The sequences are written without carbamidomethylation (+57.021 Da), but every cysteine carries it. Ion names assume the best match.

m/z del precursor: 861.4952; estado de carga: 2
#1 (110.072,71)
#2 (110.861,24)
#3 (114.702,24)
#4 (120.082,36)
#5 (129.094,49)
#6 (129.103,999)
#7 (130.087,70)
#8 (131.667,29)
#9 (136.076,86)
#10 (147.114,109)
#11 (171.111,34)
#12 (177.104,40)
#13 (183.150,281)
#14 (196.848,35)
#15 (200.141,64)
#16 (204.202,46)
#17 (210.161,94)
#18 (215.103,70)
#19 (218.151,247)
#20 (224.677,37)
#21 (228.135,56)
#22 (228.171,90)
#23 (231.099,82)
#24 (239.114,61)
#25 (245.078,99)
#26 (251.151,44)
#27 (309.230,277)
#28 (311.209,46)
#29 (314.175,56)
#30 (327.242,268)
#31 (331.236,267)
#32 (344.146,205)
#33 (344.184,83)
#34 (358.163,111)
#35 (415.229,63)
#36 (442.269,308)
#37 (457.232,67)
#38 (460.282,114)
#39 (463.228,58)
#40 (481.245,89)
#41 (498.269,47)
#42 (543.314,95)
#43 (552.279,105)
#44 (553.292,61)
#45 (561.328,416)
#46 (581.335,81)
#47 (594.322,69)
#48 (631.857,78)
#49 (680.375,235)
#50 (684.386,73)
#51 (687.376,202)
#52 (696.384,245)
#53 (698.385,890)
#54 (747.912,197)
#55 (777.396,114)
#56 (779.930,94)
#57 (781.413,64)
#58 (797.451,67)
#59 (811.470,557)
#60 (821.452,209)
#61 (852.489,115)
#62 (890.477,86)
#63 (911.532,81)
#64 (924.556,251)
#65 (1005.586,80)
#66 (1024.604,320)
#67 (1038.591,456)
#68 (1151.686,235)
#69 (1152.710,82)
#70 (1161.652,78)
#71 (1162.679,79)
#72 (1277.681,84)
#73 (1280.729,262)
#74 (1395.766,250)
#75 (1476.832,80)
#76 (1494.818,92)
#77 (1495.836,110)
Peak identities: 147.114 [y1 +K] | 218.151 [y2 +A] | 331.236 [y3 +L] | 460.282 [y4 +E] | 561.328 [y5 +T] | 698.385 [y6 +H] | 811.470 [y7 +L] | 924.556 [y8 +L] | 1038.591 [y9 +N] | 1151.686 [y10 +L] | 1280.729 [y11 +E] | 1395.766 [y12 +D] | 1494.818 [y13 +V] | 747.912 [y13++] | 797.451 [y14++ +V] | 228.171 [b2 +KV] | 327.242 [b3 +V] | 442.269 [b4 +D] | 684.386 [b6 +EL] | 911.532 [b8 +NL] | 1024.604 [b9 +L] | 1161.652 [b10 +H] | 581.335 [b10++] | 631.857 [b11++ +T] | 696.384 [b12++ +E] | 129.103 [y1-H2O] | 130.087 [y1-NH3] | 200.141 [y2-H2O] | 543.314 [y5-H2O] | 680.375 [y6-H2O] | 1476.832 [y13-H2O] | 210.161 [b2-H2O] | 309.230 [b3-H2O] | 553.292 [b5-H2O] | 781.413 [b7-NH3] | 687.376 [b12-H2O++] | 779.930 [b14-NH3++] | 852.489 [precursor-H2O++] | 215.103 [int. VD] | 228.135 [int. LN] | 231.099 [int. TE] | 239.114 [int. HT] | 245.078 [int. DE] | 251.151 [int. LH] | 314.175 [int. VVD] | 344.146 [int. VDE] | 344.184 [int. TEL] | 358.163 [int. DEL] | 457.232 [int. VDEL] | 481.245 [int. LHTE] | 110.072 [immonium H]
Best candidate: KVVDELNLLHTELAK
Probability correct: 99%
Modifications: none
Theoretical neutral mass: 1720.9723 Da
Precursor mass error: +2.0 ppm
Bonds covered: 14 of 14
Organism: Homo sapiens

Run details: This sample is of Homo sapiens origin. MS2 fragmentation method: HCD.